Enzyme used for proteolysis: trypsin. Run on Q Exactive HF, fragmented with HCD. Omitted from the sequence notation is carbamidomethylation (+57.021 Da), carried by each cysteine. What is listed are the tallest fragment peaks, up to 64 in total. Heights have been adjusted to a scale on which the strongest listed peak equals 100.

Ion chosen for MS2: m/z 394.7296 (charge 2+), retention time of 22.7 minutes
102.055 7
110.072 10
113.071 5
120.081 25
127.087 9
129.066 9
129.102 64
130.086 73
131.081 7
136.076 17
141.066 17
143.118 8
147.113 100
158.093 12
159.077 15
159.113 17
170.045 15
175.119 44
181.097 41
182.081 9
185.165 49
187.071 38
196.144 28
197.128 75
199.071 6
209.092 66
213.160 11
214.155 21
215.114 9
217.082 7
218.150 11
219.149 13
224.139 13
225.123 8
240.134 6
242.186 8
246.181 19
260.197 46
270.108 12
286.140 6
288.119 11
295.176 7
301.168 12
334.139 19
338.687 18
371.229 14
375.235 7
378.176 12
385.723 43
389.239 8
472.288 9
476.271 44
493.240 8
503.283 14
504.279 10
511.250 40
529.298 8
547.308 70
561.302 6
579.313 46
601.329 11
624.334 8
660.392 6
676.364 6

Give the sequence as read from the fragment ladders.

Precursor: m/z 394.7296; charge: 2+; neutral mass: 787.445 Da.

Here is the y series, read from the C-terminus and starting from water plus a proton (19.018):
y1 147.113: +128.095 = K
y2 260.197: +113.084 = L/I
y3 389.239: +129.042 = E
y4 476.271: +87.032 = S
y5 547.308: +71.037 = A
y6 660.392: +113.084 = L/I
Mass difference, last y ion to MH+: 128.06 = Q

Sequence matched: QLASELK (theoretical mass 787.444 Da). These steps cannot tell L from I.

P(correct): 99%
Marked peaks:
imm E: 102.06
y1-H2O: 129.10
y1-NH3: 130.09
y1: 147.11
a2: 214.16
b2-H2O: 224.14
b2-NH3: 225.12
y2-H2O: 242.19
y2: 260.20
int(ASE-H2O): 270.11
int(ASE): 288.12
b3-H2O: 295.18
y3-H2O: 371.23
p-H2O^2: 385.72
y3: 389.24
y4: 476.27
b5-H2O: 511.25
y5-H2O: 529.30
y5: 547.31
b6-H2O: 624.33
y6: 660.39